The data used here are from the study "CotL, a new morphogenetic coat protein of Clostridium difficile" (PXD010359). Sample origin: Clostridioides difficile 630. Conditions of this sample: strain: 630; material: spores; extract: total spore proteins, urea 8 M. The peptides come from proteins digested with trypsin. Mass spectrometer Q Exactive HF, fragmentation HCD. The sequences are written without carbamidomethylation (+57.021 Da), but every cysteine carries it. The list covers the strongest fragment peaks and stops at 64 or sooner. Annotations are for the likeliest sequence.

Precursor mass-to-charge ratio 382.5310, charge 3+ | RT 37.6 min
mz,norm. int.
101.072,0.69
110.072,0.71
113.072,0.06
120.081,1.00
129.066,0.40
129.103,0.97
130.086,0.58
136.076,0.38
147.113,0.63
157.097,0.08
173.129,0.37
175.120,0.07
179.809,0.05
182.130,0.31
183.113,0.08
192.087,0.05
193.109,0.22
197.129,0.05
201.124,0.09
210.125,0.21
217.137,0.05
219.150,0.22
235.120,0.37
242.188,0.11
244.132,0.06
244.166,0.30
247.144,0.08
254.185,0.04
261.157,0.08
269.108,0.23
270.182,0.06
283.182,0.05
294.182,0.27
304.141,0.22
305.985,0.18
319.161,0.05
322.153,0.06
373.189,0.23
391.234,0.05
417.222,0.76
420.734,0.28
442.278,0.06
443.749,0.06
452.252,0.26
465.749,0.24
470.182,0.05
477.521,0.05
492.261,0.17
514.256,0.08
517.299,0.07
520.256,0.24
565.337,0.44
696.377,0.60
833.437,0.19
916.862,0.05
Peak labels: {"147.113": "y1", "294.182": "y2", "452.252": "y4", "565.337": "y5", "696.377": "y6", "833.437": "y7", "417.222": "y7(2+)", "465.749": "y8(2+)", "129.066": "b2", "129.103": "y1-H2O", "130.086": "y1-NH3", "101.072": "a2", "235.120": "int PH", "269.108": "int HM", "304.141": "int SPH-H2O", "322.153": "int SPH", "110.072": "H immonium", "120.081": "F immonium"}
Proposed peptides:
- GASPHMIASFK, probability 99%
Modifications: none | Molecular formula: C51H80N14O14S | Monoisotopic mass: 1144.5699 Da | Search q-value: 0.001 | Source protein: NAD(P)-binding protein (CD630_24130, Q182A2) | Observed mass: 1144.571 Da